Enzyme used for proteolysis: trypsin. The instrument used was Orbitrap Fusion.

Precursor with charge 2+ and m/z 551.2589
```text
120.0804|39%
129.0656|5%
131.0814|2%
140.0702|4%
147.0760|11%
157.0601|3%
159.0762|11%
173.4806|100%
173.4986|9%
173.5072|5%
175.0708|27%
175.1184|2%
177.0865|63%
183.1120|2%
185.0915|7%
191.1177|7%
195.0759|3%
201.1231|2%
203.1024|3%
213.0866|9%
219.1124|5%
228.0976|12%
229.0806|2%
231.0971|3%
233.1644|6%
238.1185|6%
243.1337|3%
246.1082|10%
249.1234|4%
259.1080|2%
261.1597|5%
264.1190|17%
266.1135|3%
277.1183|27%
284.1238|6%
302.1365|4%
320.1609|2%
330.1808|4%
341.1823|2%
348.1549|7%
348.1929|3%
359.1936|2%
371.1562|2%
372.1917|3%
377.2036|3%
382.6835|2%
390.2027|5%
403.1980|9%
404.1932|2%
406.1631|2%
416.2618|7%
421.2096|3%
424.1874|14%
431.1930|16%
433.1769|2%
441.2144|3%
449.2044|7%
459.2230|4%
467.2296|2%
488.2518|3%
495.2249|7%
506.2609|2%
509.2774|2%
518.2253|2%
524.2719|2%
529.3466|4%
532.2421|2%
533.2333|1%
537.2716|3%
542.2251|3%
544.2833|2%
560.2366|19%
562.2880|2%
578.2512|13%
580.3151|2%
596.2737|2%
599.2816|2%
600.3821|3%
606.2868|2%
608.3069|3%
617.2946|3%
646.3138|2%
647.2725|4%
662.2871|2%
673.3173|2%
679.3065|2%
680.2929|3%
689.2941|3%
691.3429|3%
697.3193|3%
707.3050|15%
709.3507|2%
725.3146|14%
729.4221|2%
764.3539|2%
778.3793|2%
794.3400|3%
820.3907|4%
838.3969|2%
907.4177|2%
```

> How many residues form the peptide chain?
The peptide has 10 residues.

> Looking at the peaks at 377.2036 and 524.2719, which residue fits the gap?
The gap amounts to 147.0683; the matching residue is phenylalanine (F) at residue mass 147.0684.

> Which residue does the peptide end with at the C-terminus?
Alanine, symbol A.

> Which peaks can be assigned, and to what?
[(120.0804, "immonium F"), (159.0762, "y2-H2O"), (177.0865, "y2"), (203.1024, "a2"), (213.0866, "b2-H2O"), (231.0971, "b2"), (246.1082, "y3-H2O"), (264.1190, "y3"), (284.1238, "b3-H2O"), (302.1365, "b3"), (320.1609, "TAF internal"), (330.1808, "FLS-H2O internal"), (348.1549, "AFE internal"), (348.1929, "FLS internal"), (359.1936, "y4-H2O"), (372.1917, "EFL-H2O internal"), (377.2036, "y4"), (390.2027, "EFL internal"), (421.2096, "a4"), (424.1874, "FEF internal"), (431.1930, "b4-H2O"), (449.2044, "b4"), (495.2249, "AFEF internal"), (506.2609, "y5-H2O"), (524.2719, "y5"), (537.2716, "FEFL internal"), (560.2366, "b5-H2O"), (578.2512, "b5"), (697.3193, "a6"), (707.3050, "b6-H2O"), (725.3146, "b6"), (820.3907, "b7-H2O"), (838.3969, "b7"), (907.4177, "b8-H2O")]

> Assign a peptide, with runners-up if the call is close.
ETAFEFLSSA
How sure: very high, 99%
Could also be: nothing close

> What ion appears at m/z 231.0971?
Assignment for m/z 231.0971: b2, i.e. the first 2 residues (ET), charge 1+.

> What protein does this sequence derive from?
Malate dehydrogenase, cytoplasmic (MDH1, P11708), residues 325 to 334 (not unique: other genes encoding it, 6).

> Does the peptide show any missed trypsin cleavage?
None present.

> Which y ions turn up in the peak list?
y2, y3, y4 and y5.